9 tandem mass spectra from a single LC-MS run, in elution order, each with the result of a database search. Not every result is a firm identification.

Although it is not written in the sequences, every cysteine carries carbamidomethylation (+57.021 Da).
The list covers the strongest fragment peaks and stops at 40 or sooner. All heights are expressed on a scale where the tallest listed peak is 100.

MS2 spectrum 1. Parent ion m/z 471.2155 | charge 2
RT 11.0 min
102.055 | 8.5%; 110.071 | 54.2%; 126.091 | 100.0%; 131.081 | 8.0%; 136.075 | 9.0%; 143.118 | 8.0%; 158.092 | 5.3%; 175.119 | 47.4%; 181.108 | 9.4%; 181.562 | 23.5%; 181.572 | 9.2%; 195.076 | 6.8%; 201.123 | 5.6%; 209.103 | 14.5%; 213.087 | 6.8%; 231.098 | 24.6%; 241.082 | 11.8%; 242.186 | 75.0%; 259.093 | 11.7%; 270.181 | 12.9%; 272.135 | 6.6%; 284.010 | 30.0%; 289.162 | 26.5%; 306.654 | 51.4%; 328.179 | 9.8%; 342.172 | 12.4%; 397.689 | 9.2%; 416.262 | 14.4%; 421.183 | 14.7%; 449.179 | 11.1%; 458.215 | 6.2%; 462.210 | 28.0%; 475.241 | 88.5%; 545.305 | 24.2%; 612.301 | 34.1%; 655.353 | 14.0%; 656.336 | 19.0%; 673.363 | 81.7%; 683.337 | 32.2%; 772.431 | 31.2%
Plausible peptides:
1. EEAHWNR - 0.99
Modified residues: none
Bonds covered: 5 of 6
Precursor neutral mass: 940.416 Da
Residues the ladder does not order: none
Matched peaks:
102.055	a1
110.071	imm(H)
158.092	y1-NH3
175.119	y1
181.108	internal AH-CO
209.103	internal AH
231.098	a2
241.082	b2-H2O
259.093	b2
272.135	y2-NH3
289.162	y2
306.654	y4(2+)
342.172	y5(2+)
397.689	y6-H2O(2+)
449.179	b4-H2O
458.215	y3-NH3
462.210	prec-H2O(2+)
475.241	y3
612.301	y4
683.337	y5

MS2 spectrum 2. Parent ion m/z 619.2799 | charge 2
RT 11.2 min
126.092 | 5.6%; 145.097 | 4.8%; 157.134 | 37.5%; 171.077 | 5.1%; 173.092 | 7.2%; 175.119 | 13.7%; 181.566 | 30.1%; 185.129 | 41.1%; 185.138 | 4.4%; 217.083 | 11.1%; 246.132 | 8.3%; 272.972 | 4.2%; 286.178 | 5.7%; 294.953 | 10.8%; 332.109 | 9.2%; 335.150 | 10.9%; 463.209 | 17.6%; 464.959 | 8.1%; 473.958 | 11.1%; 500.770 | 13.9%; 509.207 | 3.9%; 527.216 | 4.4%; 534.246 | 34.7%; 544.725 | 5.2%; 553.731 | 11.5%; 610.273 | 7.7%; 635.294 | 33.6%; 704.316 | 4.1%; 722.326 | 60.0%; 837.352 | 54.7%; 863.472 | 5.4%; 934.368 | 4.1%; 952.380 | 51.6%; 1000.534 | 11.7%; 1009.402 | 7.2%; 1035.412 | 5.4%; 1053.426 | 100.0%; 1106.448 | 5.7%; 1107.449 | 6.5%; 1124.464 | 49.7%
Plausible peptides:
1. IATDDSTAQCR - 0.99
Modified residues: only the fixed ones
Bonds covered: 10 of 10
Precursor neutral mass: 1236.545 Da
Residues the ladder does not order: none
Matched peaks:
145.097	internal AT-CO
157.134	a2
173.092	internal AT
175.119	y1
185.129	b2
217.083	internal TD
286.178	b3
332.109	internal TDD
335.150	y2
463.209	y3
527.216	y9(2+)
534.246	y4
553.731	y10-H2O(2+)
610.273	prec-H2O(2+)
635.294	y5
704.316	b7
722.326	y6
837.352	y7
934.368	y8-H2O
952.380	y8
1035.412	y9-H2O
1053.426	y9
1106.448	y10-H2O
1107.449	y10-NH3
1124.464	y10

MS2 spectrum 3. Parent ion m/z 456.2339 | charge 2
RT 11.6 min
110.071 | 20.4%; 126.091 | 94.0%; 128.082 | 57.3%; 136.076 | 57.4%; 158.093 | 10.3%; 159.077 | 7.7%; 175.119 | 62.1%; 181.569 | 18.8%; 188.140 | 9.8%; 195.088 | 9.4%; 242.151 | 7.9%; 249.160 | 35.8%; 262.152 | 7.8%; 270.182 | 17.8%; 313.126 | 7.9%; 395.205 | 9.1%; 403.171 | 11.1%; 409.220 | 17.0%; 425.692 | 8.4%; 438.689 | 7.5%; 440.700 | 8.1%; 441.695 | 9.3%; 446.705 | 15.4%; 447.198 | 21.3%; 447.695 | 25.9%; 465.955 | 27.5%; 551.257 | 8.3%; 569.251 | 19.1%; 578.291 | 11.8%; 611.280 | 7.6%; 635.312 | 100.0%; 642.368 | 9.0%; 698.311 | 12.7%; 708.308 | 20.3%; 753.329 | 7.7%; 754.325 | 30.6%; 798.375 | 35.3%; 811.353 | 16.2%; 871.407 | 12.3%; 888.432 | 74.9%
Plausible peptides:
1. LYGSSQTR - 0.98
Modified residues: none
Bonds covered: 4 of 7
Precursor neutral mass: 910.453 Da
Residues the ladder does not order: S4-T7
Matched peaks:
136.076	imm(Y)
158.093	y1-NH3
175.119	y1
249.160	a2
578.291	y5
635.312	y6
798.375	y7

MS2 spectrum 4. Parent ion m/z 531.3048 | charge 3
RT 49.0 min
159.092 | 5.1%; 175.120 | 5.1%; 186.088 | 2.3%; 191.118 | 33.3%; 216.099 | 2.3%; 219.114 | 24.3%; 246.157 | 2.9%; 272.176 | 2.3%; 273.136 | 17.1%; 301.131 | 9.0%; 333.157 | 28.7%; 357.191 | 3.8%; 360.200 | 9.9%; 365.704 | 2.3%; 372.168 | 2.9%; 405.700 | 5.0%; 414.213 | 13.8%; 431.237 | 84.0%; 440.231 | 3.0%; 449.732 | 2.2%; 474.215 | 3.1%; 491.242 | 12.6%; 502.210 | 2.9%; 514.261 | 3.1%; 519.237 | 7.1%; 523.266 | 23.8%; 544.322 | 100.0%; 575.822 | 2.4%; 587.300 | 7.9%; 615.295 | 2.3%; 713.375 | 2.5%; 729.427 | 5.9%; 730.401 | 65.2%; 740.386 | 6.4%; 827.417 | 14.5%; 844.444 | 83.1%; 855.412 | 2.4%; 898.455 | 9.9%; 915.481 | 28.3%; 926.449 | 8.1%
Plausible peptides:
1. TNLLVNAHPLSTVGR - 0.90
Modified residues: none
Bonds covered: 4 of 14
Precursor neutral mass: 1590.893 Da
Residues the ladder does not order: T1-N2, V5-H8, P9-G14
Matched peaks:
175.120	y1
216.099	b2
575.822	y11(2+)
729.427	y7

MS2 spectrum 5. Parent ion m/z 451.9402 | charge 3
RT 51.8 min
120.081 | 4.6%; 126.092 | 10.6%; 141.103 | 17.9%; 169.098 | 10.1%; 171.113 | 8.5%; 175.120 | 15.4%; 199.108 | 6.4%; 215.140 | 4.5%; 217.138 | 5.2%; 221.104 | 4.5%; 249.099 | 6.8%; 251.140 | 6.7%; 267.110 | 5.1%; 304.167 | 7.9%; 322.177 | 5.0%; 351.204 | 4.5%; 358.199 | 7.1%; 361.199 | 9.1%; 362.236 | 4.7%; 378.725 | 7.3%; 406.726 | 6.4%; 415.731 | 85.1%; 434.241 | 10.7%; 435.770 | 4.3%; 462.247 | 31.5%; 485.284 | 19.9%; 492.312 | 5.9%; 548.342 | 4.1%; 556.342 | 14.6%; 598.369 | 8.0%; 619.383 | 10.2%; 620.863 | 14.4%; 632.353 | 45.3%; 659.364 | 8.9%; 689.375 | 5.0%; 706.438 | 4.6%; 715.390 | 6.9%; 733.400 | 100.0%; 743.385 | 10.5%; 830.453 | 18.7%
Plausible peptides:
1. IEQLFPVRPVR - 0.90
Modified residues: none
Bonds covered: 6 of 10
Precursor neutral mass: 1352.799 Da
Residues the ladder does not order: P6-V10
Matched peaks:
120.081	imm(F)
175.120	y1
215.140	a2
362.236	y6(2+)
435.770	y7(2+)
492.312	y8(2+)
556.342	y9(2+)
620.863	y10(2+)
706.438	y6-NH3

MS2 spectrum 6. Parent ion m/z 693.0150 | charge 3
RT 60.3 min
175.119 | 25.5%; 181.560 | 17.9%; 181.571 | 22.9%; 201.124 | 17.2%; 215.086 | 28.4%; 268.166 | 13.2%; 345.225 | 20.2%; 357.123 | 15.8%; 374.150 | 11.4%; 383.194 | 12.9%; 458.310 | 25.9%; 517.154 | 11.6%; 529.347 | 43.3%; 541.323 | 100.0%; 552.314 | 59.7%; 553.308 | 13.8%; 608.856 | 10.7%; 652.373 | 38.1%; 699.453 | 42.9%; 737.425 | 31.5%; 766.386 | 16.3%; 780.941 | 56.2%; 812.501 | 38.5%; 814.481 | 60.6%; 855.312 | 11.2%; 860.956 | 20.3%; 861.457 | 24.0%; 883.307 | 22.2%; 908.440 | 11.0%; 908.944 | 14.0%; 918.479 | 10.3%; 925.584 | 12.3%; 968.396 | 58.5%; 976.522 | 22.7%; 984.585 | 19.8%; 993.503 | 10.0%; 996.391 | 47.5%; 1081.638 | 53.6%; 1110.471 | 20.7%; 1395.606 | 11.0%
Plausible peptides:
1. HEVLTETSGFPISYGGIGGR - 0.60
Precursor neutral mass: 2076.023 Da
Matched peaks:
175.119	y1
766.386	y8
861.457	y9-H2O
976.522	y10

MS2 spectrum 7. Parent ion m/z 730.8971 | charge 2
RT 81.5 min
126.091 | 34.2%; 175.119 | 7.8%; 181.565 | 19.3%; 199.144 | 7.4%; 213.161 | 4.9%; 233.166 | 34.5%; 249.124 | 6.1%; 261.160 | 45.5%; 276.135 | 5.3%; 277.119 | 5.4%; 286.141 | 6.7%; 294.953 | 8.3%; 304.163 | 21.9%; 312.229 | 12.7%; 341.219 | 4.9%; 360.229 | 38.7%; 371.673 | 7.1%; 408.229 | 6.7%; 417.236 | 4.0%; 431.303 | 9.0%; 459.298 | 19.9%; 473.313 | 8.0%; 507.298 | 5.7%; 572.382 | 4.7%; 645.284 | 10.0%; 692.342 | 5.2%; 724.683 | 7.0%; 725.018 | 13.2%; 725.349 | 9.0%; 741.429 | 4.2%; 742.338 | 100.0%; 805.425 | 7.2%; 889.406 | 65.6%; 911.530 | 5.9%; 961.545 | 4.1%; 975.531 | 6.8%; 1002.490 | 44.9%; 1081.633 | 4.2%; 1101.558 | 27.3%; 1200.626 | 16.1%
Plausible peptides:
1. FIVVLFPPEDER - 0.99
Modified residues: none
Bonds covered: 8 of 11
Precursor neutral mass: 1459.780 Da
Residues the ladder does not order: F1-I2, P8-D10
Matched peaks:
175.119	y1
199.144	internal VV
213.161	internal IV
233.166	a2
261.160	b2
304.163	y2
312.229	internal IVV
360.229	b3
371.673	y6(2+)
431.303	a4
459.298	b4
572.382	b5
645.284	y5
742.338	y6
889.406	y7
1002.490	y8
1101.558	y9
1200.626	y10

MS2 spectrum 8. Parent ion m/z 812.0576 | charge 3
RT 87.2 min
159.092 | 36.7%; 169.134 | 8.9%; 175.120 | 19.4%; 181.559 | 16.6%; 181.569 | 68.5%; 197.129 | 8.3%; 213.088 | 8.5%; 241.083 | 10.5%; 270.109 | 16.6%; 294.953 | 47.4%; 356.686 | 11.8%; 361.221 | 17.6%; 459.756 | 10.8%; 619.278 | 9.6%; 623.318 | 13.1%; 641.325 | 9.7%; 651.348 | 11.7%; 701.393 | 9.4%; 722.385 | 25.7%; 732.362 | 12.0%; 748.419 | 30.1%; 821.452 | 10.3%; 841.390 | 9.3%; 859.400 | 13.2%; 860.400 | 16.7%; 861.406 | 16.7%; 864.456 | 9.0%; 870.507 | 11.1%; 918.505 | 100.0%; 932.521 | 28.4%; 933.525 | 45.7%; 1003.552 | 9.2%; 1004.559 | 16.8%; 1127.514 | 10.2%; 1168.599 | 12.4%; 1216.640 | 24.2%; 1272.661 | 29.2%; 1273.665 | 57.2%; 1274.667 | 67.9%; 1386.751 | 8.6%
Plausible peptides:
1. LM[Oxidation]QTEIFEEESYPVASLFER - 0.90
Modified residues: oxidation on M2
Bonds covered: 8 of 19
Precursor neutral mass: 2433.151 Da
Residues the ladder does not order: L1-E5, F7-E10, S11-Y12, S16-E19
Matched peaks:
175.120	y1
197.129	b2-CH4SO
459.756	y8(2+)
619.278	b5
651.348	y5
722.385	y6
732.362	b6
821.452	y7
918.505	y8
1168.599	y10

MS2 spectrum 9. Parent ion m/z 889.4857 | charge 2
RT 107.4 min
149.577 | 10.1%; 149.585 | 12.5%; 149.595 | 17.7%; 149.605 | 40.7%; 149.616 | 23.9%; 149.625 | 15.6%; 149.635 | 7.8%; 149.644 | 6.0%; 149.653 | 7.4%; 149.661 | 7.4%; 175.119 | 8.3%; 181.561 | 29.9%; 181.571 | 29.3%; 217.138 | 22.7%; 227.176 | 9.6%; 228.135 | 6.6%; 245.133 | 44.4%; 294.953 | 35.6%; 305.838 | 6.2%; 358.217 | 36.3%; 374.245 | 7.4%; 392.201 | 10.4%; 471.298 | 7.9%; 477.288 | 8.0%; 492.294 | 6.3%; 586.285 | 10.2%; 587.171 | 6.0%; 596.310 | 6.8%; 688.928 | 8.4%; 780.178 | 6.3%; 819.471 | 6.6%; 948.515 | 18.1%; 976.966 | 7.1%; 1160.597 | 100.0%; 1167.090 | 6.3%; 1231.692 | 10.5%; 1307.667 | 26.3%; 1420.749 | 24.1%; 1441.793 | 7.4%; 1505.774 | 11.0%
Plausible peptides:
1. MLILFPDELVDIFGR - 0.99
Modified residues: none
Bonds covered: 8 of 14
Precursor neutral mass: 1776.957 Da
Residues the ladder does not order: M1-L2, P6-D7, L9-D11, I12-G14
Matched peaks:
175.119	y1
217.138	a2
227.176	internal LI
245.133	b2
358.217	b3
374.245	internal ILF
471.298	b4
492.294	y4
819.471	y7
948.515	y8
1160.597	y10
1307.667	y11
1420.749	y12

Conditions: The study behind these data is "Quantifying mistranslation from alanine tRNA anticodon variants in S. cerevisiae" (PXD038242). The specimen is from Saccharomyces cerevisiae. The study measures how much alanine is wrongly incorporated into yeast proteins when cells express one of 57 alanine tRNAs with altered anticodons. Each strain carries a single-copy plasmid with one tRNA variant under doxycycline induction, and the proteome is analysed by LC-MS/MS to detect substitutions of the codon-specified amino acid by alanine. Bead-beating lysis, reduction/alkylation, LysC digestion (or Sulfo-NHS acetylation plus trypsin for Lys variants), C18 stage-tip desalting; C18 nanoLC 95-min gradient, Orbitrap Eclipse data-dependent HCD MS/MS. The sample: material: cells; medium: medium lacking leucine and uracil. Digestion enzyme: trypsin. Instrument: Orbitrap Eclipse, HCD.